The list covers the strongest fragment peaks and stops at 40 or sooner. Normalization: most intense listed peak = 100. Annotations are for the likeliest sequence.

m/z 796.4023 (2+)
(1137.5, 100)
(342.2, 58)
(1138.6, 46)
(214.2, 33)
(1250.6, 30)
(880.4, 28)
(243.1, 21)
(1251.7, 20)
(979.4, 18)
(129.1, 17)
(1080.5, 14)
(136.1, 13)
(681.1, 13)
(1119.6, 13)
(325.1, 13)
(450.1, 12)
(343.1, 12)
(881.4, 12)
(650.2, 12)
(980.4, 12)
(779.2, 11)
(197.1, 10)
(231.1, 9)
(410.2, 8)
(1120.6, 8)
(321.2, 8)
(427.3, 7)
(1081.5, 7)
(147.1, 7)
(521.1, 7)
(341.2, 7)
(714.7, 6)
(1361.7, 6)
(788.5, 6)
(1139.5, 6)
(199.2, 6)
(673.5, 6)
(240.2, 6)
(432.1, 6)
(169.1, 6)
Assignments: [(147.1, "y1"), (321.2, "y3"), (450.1, "y4"), (650.2, "y6"), (779.2, "y7"), (880.4, "y8"), (979.4, "y9"), (1080.5, "y10"), (1137.5, "y11"), (1250.6, "y12"), (214.2, "b2"), (342.2, "b3"), (129.1, "y1-H2O"), (1361.7, "y13-NH3"), (681.1, "y13-H2O++"), (197.1, "b2-NH3"), (325.1, "b3-NH3"), (427.3, "a4"), (881.4, "y8 13C"), (980.4, "y9 13C"), (1081.5, "y10 13C"), (1138.6, "y11 13C"), (1251.7, "y12 13C")]
Candidate peptides:
1. VNQIGTVTESLEACK, probability 99%
PTMs: none | Chemical formula: C66H114N18O25S | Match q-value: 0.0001

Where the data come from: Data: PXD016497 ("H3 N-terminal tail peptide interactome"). The sample originates from Xenopus laevis. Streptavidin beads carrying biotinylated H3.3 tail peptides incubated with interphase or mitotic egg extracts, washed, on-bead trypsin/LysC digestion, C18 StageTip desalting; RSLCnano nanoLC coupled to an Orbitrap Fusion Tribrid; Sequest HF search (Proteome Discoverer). Recorded for this sample: material: egg extract; extract: biotinylated H3.3 N-terminal tail peptide pull-down, streptavidin beads. Cleavage enzyme: trypsin. Fragmentation = HCD. Expect fragment mass errors of up to 0.5 m/z.